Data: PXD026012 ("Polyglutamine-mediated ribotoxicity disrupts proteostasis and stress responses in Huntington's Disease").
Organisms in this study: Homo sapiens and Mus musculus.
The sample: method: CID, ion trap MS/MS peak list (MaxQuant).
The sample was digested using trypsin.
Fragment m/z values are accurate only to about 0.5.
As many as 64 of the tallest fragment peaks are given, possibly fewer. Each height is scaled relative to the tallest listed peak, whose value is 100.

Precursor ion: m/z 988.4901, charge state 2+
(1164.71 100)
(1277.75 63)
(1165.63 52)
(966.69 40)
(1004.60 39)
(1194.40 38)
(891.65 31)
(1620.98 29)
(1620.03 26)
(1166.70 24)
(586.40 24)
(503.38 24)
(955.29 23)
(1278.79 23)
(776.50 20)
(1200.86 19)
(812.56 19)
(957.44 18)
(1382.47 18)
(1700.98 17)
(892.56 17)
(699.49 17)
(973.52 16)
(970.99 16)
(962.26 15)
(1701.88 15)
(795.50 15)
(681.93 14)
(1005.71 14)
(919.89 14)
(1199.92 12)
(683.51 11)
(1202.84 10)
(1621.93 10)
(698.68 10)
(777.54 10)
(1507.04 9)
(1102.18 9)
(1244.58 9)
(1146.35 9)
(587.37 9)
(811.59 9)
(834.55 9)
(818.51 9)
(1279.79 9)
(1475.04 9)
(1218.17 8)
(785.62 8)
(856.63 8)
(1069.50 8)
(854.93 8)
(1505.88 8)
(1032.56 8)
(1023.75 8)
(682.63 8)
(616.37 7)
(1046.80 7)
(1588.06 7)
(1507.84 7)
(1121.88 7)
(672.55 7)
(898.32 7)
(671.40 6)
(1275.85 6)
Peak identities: 503.38 (y4), 616.37 (y5 +L), 776.50 (y6 +C[+57.0215]), 891.65 (y7 +D), 1004.60 (y8 +L), 1164.71 (y9 +C[+57.0215]), 1277.75 (y10 +L), 1505.88 (y12 +DL), 1620.03 (y13 +N), 586.40 (b4), 699.49 (b5 +L), 812.56 (b6 +L), 1700.98 (b13), 682.63 (b5-NH3), 795.50 (b6-NH3), 671.40 (a5), 587.37 (b4 13C), 777.54 (y6 13C), 892.56 (y7 13C), 1005.71 (y8 13C), 1165.63 (y9 13C), 1278.79 (y10 13C), 1620.98 (y13 13C), 1701.88 (b13 13C)
Matches: {"[+57.0215]-WLNDLLC[+57.0215]LDC[+57.0215]LNITR": 0.70}
Measured neutral mass: 1974.966 Da